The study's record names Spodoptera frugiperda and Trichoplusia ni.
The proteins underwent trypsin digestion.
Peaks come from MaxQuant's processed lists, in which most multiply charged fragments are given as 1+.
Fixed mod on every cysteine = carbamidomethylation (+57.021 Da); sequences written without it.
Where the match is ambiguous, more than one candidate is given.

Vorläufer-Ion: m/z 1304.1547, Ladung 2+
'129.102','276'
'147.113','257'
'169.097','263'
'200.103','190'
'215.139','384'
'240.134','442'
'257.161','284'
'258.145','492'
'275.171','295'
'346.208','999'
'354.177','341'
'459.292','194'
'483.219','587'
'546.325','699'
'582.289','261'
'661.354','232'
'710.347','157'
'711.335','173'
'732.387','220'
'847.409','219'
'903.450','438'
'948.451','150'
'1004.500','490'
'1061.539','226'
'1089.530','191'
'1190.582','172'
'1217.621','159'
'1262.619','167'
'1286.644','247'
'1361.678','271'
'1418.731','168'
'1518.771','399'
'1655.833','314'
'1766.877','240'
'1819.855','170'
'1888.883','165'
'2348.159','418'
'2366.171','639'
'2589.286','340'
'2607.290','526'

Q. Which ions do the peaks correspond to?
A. 147.113 y1, 275.171 y2, 346.208 y3, 459.292 y4, 546.325 y5, 661.354 y6, 732.387 y7, 903.450 y9, 1004.500 y10, 1217.621 y12, 1518.771 y15, 1655.833 y16, 1089.530 b10, 1190.582 b11, 129.102 y1-18, 257.161 y2-18, 258.145 y2-17, 1766.877 y17-17, 2348.159 y23-17, 1286.644 b12-17, 215.139 a2, 1061.539 a10, 2607.290 p, 169.097 PA internal, 200.103 AQ internal, 240.134 PAA internal, 354.177 PAAN internal, 483.219 PAANE internal, 582.289 PAANEV internal

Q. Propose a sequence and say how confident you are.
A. EIPAANEVQHTLSNVTGNADSIAQK
Confidence in the match: 0.99

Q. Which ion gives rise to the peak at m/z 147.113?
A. That's y1 at m/z 147.113, in other words the last residue (K), charge 1+.

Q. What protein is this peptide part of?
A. AP complex subunit beta (LOC118274629, A0A9R0DTC6, Spodoptera frugiperda), residues 827 to 851 (other genes whose proteins hold it: 1).